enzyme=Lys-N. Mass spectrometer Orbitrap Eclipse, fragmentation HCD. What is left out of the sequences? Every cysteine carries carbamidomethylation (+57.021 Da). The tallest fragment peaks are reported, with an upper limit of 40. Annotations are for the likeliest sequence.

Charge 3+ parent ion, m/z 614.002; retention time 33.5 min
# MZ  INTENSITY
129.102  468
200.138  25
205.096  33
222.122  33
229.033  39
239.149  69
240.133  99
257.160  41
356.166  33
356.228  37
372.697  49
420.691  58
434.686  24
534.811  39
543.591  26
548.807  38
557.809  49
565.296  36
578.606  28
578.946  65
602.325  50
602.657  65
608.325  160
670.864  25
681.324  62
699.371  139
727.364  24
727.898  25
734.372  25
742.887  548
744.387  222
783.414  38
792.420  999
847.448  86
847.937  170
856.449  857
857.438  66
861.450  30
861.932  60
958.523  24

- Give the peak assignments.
  b2-H2O 239.149; b2-NH3 240.133; b2 257.160; b3 356.228; y6^2 372.697; b10^2 548.807; y9^2 557.809; precursor-NH3^3 608.325; y11^2 670.864; y12^2 699.371; y6-NH3 727.364; y13-NH3^2 734.372; y13^2 742.887; y6 744.387; y14-H2O^2 783.414; y14^2 792.420; y15-H2O^2 847.448; y15-NH3^2 847.937; y15^2 856.449; y8 958.523

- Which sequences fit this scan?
  KQVSGPERTIPITREE (prob. 99%)